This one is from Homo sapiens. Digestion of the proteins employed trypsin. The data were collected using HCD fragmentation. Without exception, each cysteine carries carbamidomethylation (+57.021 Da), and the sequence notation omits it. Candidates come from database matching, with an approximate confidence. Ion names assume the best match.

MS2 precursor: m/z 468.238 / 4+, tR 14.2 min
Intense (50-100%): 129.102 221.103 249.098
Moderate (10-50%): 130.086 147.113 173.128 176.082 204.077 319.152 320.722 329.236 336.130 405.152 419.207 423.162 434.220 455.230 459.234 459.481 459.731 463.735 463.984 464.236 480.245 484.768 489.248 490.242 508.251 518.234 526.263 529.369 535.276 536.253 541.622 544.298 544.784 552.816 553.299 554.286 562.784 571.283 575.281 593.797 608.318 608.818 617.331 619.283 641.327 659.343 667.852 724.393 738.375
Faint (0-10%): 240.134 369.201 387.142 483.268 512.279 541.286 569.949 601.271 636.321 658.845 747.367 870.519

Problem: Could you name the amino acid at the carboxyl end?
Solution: It is lysine (K).

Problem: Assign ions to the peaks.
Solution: 129.102 y1-H2O, 130.086 y1-NH3, 147.113 y1, 221.103 a2, 249.098 b2, 319.152 b6 2+, 336.130 b3, 369.201 y9 3+, 405.152 b4-H2O, 423.162 b4, 434.220 y4, 463.735 precursor-H2O 4+, 463.984 precursor-NH3 4+, 464.236 precursor-NH3 4+ isotope, 483.268 y12 3+, 484.768 y8 2+, 508.251 a5, 512.279 y13 3+, 518.234 b5-H2O, 536.253 b5, 541.286 y14 3+, 541.622 y14 3+ isotope, 544.298 y9-H2O 2+, 544.784 y9-NH3 2+, 553.299 y9 2+, 571.283 y5, 575.281 b15 3+, 593.797 b10 2+, 608.318 y10-H2O 2+, 608.818 y10-NH3 2+, 617.331 y10 2+, 619.283 b6-H2O, 641.327 b11-H2O 2+, 658.845 y11-H2O 2+, 659.343 y11-NH3 2+, 667.852 y11 2+, 724.393 y12 2+

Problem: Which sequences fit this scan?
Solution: [-17.0265]-QHSSLTQHQRIHTGEK
Est. probability: 99%
Could also be: none in contention

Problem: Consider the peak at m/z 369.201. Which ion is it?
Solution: At m/z 369.201 the ion is y9 3+, which denotes the last 9 residues (HQRIHTGEK), charge 3+.

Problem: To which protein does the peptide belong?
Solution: Zinc finger protein 397 (ZNF397, Q8NF99), residues 296 to 311.

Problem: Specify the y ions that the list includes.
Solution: y1, y4, y5, y8, y9, y10, y11, y12, y13 and y14.

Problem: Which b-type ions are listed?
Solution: b2, b3, b4, b5, b6, b10 and b15.